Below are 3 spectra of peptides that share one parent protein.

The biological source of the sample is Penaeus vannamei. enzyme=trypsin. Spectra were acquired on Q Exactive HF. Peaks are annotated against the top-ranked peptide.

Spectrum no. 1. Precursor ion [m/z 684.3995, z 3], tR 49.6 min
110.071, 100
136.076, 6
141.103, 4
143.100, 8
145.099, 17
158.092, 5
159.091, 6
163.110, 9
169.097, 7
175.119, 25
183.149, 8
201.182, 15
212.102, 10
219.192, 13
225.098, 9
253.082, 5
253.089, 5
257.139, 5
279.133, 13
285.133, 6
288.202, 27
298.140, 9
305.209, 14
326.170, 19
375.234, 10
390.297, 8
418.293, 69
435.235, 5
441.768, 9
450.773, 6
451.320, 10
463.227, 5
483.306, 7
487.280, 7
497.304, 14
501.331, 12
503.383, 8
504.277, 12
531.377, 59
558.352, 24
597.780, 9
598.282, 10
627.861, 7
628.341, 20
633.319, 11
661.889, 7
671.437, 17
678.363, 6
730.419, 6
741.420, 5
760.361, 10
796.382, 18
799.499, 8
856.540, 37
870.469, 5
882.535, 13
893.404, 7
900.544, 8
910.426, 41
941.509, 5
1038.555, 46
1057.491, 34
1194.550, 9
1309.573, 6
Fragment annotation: y1 +R = 175.12; y2 +L = 288.20; y5 +PQD = 628.34; y6 +L = 741.42; y7 +E = 870.47; y8 +A = 941.51; y9 +P = 1038.56; b2 +(itraq8)-PV = 501.33; b3 +G = 558.35; b4 +I = 671.44; b5 +Q = 799.50; b6 +T = 900.54; y1-NH3 = 158.09; y4-H2O²⁺ = 257.14; b6-H2O = 882.54; internal-PAE = 298.14
Match: (itraq8)-PVGIQTLPAELPQDLR [very strong, 99%]

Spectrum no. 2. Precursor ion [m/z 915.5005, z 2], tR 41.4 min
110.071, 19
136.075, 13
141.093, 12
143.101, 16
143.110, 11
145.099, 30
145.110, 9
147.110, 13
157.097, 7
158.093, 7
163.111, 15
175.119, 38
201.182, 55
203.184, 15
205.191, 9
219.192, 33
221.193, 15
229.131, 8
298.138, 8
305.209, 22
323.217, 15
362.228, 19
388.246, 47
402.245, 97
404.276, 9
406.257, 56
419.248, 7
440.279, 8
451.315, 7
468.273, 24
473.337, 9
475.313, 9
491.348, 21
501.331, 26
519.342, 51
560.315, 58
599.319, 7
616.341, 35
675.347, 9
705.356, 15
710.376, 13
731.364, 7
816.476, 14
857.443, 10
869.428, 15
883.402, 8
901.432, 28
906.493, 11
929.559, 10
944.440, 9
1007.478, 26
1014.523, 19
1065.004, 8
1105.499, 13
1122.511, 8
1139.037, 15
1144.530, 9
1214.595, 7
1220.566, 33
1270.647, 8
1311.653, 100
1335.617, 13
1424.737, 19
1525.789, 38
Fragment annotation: y1 +R = 175.12; y5 = 560.32; y6 +D = 675.35; y8 +PE = 901.43; y9 +L = 1014.52; y11 +AE = 1214.60; y12 +P = 1311.65; y13 +L = 1424.74; b1 +(itraq8)-T = 406.26; b2 +L = 519.34; b5 +PAE = 816.48; b6 +L = 929.56; y1-NH3 = 158.09; b2-H2O = 501.33; a2 = 491.35; p-H2O²⁺ = 906.49; internal-PAE = 298.14
Match: (itraq8)-TLPAELPEDLQGSR [very strong, 99%]

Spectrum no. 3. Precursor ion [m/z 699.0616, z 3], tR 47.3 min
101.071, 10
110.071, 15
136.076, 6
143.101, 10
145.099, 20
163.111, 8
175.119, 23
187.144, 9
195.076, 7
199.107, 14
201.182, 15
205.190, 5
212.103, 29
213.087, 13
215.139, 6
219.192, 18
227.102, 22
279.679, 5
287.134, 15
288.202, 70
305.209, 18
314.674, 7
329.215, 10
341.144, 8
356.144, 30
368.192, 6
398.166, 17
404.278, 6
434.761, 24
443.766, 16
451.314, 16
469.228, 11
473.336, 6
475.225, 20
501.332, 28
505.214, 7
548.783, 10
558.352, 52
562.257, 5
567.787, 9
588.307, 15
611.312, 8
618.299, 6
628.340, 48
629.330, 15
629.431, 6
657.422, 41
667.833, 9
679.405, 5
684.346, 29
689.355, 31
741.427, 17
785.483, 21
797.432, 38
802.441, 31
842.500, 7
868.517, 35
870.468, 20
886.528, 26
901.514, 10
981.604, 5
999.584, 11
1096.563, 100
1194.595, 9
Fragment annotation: y1 +R = 175.12; y2 +L = 288.20; y5 +PQD = 628.34; y5²⁺ = 314.67; y6 +L = 741.43; y7 +E = 870.47; y9 +PE = 1096.56; y9²⁺ = 548.78; b2 +(itraq8)-PV = 501.33; b3 +G = 558.35; b4 +V = 657.42; b5 +Q = 785.48; b6 +T = 886.53; y5-NH3 = 611.31; b6-H2O = 868.52; b7-H2O = 981.60; a2 = 473.34; a4 = 629.43; internal-TL-CO = 187.14; internal-PE-CO = 199.11; internal-TL = 215.14; internal-PE = 227.10; internal-PQD = 341.14; internal-PEE = 356.14; internal-LPEE = 469.23; immonium Q = 101.07; cleaved tag = 305.21
Match: (itraq8)-PVGVQTLPEELPQDLR [very strong, 99%]

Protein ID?
Putative proline-rich extensin-like protein EPR1 (C7M84_020490, A0A3R7LX94).

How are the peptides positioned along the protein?
PVGIQTLPAELPQDLR (86-101), TLPAELPEDLQGSR (114-127), PVGVQTLPEELPQDLR (163-178).

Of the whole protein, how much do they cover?
The covered part amounts to 46 of 589 residues (8%).